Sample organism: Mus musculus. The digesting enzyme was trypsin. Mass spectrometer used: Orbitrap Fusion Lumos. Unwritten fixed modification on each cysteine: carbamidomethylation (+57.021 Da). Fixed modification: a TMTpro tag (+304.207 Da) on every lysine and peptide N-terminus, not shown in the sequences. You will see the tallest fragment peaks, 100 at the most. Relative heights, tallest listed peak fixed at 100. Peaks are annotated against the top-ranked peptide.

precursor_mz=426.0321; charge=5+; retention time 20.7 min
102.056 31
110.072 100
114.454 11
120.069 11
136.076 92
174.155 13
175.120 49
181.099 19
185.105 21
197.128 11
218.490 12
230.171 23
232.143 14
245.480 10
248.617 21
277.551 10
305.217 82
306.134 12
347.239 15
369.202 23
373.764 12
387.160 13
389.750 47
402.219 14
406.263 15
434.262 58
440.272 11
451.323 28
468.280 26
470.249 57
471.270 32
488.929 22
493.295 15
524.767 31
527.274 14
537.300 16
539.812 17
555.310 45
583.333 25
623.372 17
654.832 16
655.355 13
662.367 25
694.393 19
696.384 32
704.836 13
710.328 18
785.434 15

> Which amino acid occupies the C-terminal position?
Arginine (R)

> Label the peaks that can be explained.
y1 175.120
y4^2 389.750
y5^2 471.270
y6^2 539.812
y9^3 488.929
y10^3 527.274
b1 434.262
b3 662.367
b6^2 524.767
a1 406.263
immonium E 102.056
immonium H 110.072
immonium Y 136.076
whole tag 305.217

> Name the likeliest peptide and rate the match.
ELDDRDHYGNKR
Confidence: fairly high, 95%
Other possibilities: none in contention

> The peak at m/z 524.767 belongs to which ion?
m/z 524.767 represents b6^2, namely the first 6 residues (ELDDRD), charge 2+.

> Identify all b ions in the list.
b1, b3 and b6.